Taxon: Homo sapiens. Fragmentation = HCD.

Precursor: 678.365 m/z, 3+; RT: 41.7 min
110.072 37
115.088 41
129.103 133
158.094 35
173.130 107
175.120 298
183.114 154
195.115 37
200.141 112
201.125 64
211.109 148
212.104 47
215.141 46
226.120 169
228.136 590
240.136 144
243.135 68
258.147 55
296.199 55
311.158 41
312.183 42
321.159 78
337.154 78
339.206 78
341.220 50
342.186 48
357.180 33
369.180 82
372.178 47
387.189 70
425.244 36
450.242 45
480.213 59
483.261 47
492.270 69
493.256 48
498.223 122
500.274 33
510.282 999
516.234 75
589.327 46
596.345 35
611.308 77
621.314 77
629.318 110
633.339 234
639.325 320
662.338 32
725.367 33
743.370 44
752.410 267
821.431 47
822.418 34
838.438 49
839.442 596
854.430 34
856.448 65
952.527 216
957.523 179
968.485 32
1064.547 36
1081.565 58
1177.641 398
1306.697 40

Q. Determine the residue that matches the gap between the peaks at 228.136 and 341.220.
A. The interval measures 113.084 and matches leucine or isoleucine (L/I), residue mass 113.084.

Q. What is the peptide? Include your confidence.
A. INIEEKEPQISIEPTHR
Conf.: confident, 99%

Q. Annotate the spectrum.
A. immonium H = 110.07; y1-NH3 = 158.09; int. IS-CO = 173.13; y1 = 175.12; int. IS-H2O = 183.11; a2 = 200.14; int. IS = 201.13; b2-NH3 = 211.11; int. IE-CO = 215.14; int. PQ = 226.12; b2 = 228.14; int. EK-H2O = 240.14; int. IE = 243.14; int. EK = 258.15; y5-H2O^2 = 311.16; y2 = 312.18; int. PQI = 339.21; b3 = 341.22; int. NIE = 357.18; int. EEK-H2O = 369.18; int. IEE = 372.18; int. EEK = 387.19; int. KEPQ = 483.26; y4-H2O = 492.27; y4-NH3 = 493.26; int. IEEK = 500.27; y4 = 510.28; int. EEKE = 516.23; y10^2 = 589.33; y5-H2O = 621.31; y5 = 639.33; y6 = 752.41; y7-H2O = 821.43; y7-NH3 = 822.42; b7-H2O = 838.44; y7 = 839.44; b7 = 856.45; y8 = 952.53; b9 = 1081.57; y10 = 1177.64

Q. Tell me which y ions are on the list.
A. y1, y2, y4, y5, y6, y7, y8 and y10.

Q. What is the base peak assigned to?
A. m/z 510.282 represents y4, namely the last 4 residues (PTHR), charge 1+.